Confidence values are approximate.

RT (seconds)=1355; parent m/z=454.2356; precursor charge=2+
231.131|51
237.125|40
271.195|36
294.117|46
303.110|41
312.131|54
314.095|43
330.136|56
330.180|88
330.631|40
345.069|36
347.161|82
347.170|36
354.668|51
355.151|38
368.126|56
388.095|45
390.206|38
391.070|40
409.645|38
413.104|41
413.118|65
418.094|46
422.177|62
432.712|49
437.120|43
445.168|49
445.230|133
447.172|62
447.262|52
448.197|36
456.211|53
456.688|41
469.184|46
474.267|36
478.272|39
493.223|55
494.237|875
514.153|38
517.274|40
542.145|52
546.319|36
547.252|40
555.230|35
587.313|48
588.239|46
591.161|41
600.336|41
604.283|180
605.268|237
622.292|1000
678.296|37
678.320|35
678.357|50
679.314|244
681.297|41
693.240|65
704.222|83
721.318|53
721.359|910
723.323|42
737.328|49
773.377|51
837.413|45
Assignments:
330.136: y3-17
347.170: y3
445.230: p-18^2
474.267: internal VVQF
494.237: y4
604.283: y5-18
605.268: y5-17
622.292: y5
721.359: y6
Possible identities:
- SVVQFGDR	confident
Formula: C39H62N12O13
Matched intensity: 55%
Backbone bonds with an ion: 4 of 7
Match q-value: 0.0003
Protein: Transcription elongation factor GreB (greB, A0A0H3C8P2)
Position in protein: 93-100
Protein's organism: Caulobacter vibrioides

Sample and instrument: Origin (species): Caulobacter vibrioides NA1000. The sample: strain: NA1000; medium: PYE. Enzyme used for proteolysis: trypsin. Spectra were acquired on timsTOF Pro.